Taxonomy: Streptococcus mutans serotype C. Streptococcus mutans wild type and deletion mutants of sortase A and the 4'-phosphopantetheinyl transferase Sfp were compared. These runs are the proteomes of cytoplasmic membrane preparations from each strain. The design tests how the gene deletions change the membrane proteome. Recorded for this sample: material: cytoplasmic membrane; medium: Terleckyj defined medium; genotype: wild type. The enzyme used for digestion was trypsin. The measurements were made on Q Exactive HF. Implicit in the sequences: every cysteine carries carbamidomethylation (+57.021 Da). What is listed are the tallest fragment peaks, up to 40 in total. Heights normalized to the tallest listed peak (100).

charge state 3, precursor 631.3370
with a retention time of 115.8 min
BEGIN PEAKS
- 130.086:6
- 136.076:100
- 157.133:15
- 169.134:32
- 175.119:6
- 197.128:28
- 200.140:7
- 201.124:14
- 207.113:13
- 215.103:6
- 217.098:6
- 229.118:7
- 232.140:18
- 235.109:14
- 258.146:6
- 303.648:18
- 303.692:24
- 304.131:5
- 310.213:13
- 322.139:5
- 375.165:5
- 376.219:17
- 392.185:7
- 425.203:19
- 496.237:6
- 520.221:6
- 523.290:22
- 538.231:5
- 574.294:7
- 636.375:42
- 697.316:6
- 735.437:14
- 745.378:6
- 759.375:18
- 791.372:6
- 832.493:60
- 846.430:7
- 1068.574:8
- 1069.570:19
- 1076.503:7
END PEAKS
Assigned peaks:
- 376.219: y3+ +TQK
- 523.290: y4+ +F
- 636.375: y5+ +L
- 735.437: y6+ +V
- 832.493: y7+ +P
- 235.109: b2+ +FS
- 697.316: b6+
- 130.086: y1-NH3+
- 258.146: y2-NH3+
- 217.098: b2-H2O+
- 207.113: a2+
- 169.134: internal PV-CO
- 197.128: internal PV
- 201.124: internal IS
- 229.118: internal LD
- 304.131: internal SAY-H2O
- 310.213: internal PVL
- 322.139: internal SAY
- 136.076: Imm-Y
Shortlist:
  FSAYLDISYPVLFTQK 0.90
Elemental formula: C92H134N18O25 | Mass error: +6.6 ppm | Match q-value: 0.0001 | Order not fixed by the main ion series: F1-S2, A3-D6, I7-Y9, T14-K16